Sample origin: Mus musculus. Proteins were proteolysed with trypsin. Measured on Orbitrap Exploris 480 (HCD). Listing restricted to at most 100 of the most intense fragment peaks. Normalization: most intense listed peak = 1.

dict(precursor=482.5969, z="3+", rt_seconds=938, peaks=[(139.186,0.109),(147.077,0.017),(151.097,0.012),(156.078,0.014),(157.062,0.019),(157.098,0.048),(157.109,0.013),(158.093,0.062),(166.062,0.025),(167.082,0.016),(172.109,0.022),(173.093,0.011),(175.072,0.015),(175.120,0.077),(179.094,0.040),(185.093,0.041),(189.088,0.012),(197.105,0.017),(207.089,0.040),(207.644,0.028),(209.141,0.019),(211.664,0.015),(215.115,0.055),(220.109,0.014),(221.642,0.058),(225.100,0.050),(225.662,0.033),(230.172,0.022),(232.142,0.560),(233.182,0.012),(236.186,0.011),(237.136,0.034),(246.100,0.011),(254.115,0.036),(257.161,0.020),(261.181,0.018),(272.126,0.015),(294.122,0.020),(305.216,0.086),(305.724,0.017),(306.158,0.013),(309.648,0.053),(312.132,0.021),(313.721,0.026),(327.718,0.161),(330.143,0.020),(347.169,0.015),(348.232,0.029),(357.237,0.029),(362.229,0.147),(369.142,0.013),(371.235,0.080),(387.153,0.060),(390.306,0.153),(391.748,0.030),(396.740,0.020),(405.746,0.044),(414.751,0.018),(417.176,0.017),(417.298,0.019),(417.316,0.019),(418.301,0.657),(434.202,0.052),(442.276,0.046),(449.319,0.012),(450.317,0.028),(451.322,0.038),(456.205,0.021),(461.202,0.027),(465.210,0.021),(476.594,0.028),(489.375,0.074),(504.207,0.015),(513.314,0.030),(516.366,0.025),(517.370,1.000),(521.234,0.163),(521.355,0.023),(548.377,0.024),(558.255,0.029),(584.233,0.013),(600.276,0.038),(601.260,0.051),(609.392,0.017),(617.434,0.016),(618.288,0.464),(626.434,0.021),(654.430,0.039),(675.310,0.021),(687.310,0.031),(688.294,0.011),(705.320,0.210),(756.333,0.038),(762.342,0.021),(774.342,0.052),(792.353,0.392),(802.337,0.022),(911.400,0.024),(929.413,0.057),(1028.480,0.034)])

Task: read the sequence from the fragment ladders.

For precursor m/z 482.5969 and charge 3+: neutral mass 1444.769 Da.

The y series goes from the C-terminus, and its starting value is water plus a proton (19.018):
y1 175.120: +156.102 = R
y2 232.142: +57.022 = G
y3 347.169: +115.027 = D
y4 434.202: +87.033 = S
y5 521.234: +87.032 = S
y6 618.288: +97.054 = P
y7 705.320: +87.032 = S
y8 792.353: +87.033 = S
y9 929.413: +137.060 = H
y10 1028.480: +99.067 = V
Delta (MH+ - last y): 417.30 = L/I with the terminal +304.21

For the b series, read from the N-terminus and start from a proton (1.007):
b1 418.301: +417.294 = L/I with the terminal +304.21
b2 517.370: +99.069 = V
b3 654.430: +137.060 = H

The peptide that matches is (tmtpro)-IVHSSPSSDGR, with a calculated mass of 1444.759 Da. The masses do not tell L from I, so that choice is not read from the ladders.

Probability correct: 0.99
Assigned peaks:
147.08,int SS-CO
157.06,int SS-H2O
157.10,int SP-CO
157.11,y(1)-H2O
158.09,y(1)-NH3
167.08,int SP-H2O
175.07,int SS
175.12,y(1)
185.09,int SP
197.11,int HS-CO
207.09,int HS-H2O
209.14,int VH-CO
215.12,y(2)-NH3
225.10,int HS
232.14,y(2)
237.14,int VH
254.12,int SSP-H2O
272.13,int SSP
294.12,int HSS-H2O
305.22,whole tag
309.65,y(6)^2
312.13,int HSS
327.72,b(3)^2
330.14,y(3)-NH3
347.17,y(3)
362.23,b(4)-H2O^2
371.24,b(4)^2
387.15,int PSSD
390.31,a(1)
405.75,b(5)-H2O^2
414.75,b(5)^2
417.18,y(4)-NH3
418.30,b(1)
434.20,y(4)
456.21,y(9)-H2O^2
465.21,y(9)^2
476.59,precursor-H2O^3
489.38,a(2)
504.21,y(5)-NH3
517.37,b(2)
521.23,y(5)
600.28,y(6)-H2O
601.26,y(6)-NH3
618.29,y(6)
626.43,a(3)
654.43,b(3)
687.31,y(7)-H2O
688.29,y(7)-NH3
705.32,y(7)
774.34,y(8)-H2O
792.35,y(8)
911.40,y(9)-H2O
929.41,y(9)
1028.48,y(10)